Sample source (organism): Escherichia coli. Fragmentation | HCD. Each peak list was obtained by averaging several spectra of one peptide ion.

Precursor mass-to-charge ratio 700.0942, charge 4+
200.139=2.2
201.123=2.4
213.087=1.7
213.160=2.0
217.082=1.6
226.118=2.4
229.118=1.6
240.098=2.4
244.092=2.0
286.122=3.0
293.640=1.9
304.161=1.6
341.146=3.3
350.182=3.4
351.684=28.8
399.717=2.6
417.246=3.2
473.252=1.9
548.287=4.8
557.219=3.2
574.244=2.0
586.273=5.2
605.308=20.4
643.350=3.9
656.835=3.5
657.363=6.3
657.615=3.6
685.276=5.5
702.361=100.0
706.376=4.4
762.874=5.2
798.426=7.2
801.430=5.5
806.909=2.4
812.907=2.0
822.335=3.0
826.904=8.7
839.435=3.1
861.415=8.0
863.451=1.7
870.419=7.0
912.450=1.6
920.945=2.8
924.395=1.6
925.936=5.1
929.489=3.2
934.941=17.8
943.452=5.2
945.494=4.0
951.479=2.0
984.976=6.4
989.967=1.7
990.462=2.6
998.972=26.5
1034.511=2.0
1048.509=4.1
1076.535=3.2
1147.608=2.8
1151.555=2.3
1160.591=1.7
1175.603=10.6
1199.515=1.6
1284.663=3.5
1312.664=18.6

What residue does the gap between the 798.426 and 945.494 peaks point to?
Delta = 147.068; match: phenylalanine (F) (residue mass 147.068).

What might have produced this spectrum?
RHYEIVFMVHPDQSEQVPGMIER (confidence 0.99)

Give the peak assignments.
213.087 PD internal
213.160 IV internal
217.082 SE internal
229.118 b3(2+)
244.092 DQ internal
286.122 PGM internal
293.640 b4(2+)
304.161 y2
341.146 PDQ internal
350.182 b5(2+)
351.684 y6(2+)
399.717 b6(2+)
417.246 y3
473.252 b7(2+)
548.287 y4
557.219 PDQSE internal
586.273 b4
605.308 y5
656.835 b10(2+)
685.276 PDQSEQ internal
702.361 y6
762.874 b12(2+)
798.426 b6
801.430 y7
826.904 b13(2+)
861.415 y15(2+)
870.419 b14(2+)
925.936 b15-H2O(2+)
929.489 y8
934.941 b15(2+)
945.494 b7
989.967 b16-H2O(2+)
990.462 b16-NH3(2+)
998.972 b16(2+)
1048.509 b17(2+)
1076.535 b8
1147.608 a9
1175.603 b9
1284.663 a10
1312.664 b10

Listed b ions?
b3, b4, b5, b6, b7, b8, b9, b10, b12, b13, b14, b15, b16 and b17.

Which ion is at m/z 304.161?
m/z 304.161 is identified as y2, representing the last 2 residues (ER), charge 1+.

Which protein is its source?
Small ribosomal subunit protein bS6 (rpsF, P02358), residues 2 to 24.